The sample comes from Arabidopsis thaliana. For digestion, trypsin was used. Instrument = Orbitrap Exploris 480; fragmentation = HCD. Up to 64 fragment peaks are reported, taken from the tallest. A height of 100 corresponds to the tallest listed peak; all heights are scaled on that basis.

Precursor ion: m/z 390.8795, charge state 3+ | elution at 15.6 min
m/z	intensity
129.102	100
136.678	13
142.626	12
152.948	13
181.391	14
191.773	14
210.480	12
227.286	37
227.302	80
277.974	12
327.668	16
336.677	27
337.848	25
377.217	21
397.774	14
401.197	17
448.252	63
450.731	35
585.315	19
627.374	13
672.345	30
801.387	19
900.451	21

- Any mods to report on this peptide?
  No.

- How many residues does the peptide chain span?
  The peptide has 11 residues.

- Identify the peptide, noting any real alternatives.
  AAKVESHATTR 99%

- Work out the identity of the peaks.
  377.217 = y3, 448.252 = y4, 585.315 = y5, 672.345 = y6, 336.677 = y6²⁺, 801.387 = y7, 401.197 = y7²⁺, 900.451 = y8, 450.731 = y8²⁺, 327.668 = y6-H2O²⁺

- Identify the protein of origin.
  Dihydrolipoyl dehydrogenase 1, chloroplastic (LPD1, A8MS68), residues 552 to 562; the same sequence is also encoded elsewhere (other genes: 2).

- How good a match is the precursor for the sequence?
  Theory gives m/z 390.8790; the error is then +1.2 ppm.

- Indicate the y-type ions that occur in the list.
  y3, y4, y5, y6, y7 and y8.

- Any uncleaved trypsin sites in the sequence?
  1, C-terminal to K3.